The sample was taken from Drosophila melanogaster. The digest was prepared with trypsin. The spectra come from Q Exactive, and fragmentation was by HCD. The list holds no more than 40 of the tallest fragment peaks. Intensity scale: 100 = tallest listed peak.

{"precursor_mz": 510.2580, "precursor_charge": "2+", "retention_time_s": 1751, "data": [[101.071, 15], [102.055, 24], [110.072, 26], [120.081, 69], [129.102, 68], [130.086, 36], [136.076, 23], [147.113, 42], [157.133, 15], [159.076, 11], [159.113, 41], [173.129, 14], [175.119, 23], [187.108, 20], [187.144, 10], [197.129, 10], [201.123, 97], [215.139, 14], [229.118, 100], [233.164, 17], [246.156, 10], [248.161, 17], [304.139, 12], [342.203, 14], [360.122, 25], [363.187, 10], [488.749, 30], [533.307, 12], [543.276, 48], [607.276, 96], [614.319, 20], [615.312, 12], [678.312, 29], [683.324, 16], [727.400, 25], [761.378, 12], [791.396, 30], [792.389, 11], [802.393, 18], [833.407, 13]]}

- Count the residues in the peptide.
  A total of 9 residues.

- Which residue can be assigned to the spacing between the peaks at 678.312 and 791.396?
  Peak-to-peak difference 113.084; matches leucine or isoleucine (L/I), residue mass 113.084.

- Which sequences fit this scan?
  VELAPM(ox)DTK (prob. 0.99)

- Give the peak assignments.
  * 102.055 = immonium E
* 129.102 = y1-H2O
* 130.086 = y1-NH3
* 147.113 = y1
* 201.123 = a2
* 229.118 = b2
* 248.161 = y2
* 304.139 = y5 2+
* 342.203 = b3
* 360.122 = int(PM(ox)D)
* 363.187 = y3
* 543.276 = y5-CH4SO
* 607.276 = y5
* 614.319 = y6-CH4SO
* 678.312 = y6
* 727.400 = y7-CH4SO
* 791.396 = y7

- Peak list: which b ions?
  b2 and b3.

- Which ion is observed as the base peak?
  m/z 229.118 is labelled b2, which refers to the first 2 residues (VE), charge 1+.